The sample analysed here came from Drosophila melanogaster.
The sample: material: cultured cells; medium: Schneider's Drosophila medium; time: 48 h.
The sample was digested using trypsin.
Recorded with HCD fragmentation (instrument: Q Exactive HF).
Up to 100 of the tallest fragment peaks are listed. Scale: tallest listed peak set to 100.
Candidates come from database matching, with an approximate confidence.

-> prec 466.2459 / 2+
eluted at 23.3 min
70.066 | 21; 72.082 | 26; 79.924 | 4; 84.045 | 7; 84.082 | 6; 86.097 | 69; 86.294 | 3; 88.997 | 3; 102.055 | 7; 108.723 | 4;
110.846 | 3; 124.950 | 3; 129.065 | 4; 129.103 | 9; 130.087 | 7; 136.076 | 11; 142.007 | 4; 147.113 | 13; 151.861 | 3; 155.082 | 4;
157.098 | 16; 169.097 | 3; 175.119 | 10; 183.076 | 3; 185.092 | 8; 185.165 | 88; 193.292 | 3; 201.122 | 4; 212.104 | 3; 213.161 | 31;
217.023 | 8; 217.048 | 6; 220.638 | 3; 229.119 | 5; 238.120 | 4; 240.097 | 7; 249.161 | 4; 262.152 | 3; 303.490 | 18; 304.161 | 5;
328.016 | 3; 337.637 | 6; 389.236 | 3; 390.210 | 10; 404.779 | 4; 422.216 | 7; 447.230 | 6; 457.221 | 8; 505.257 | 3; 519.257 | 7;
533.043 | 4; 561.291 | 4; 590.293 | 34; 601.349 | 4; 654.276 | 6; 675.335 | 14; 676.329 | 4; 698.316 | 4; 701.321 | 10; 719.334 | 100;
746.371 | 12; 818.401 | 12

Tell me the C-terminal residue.
The residue is arginine (R).

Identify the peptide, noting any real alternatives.
LVEAEQSR
P(correct): 0.99

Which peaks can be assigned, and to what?
72.082 immonium V | 84.045 immonium E-H2O | 86.097 immonium L/I | 102.055 immonium E | 175.119 y1 | 185.165 a2 | 201.122 internal VE-CO | 213.161 b2 | 229.119 internal VE | 262.152 y2 | 390.210 y3 | 519.257 y4 | 590.293 y5 | 701.321 y6-H2O | 719.334 y6 | 818.401 y7

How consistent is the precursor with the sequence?
The deviation from the calculated m/z of 466.2458 is +0.2 ppm.

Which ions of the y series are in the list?
y1, y2, y3, y4, y5, y6 and y7.

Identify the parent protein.
KIF-binding protein (CG14043, Q9VMX1), residues 334 to 341.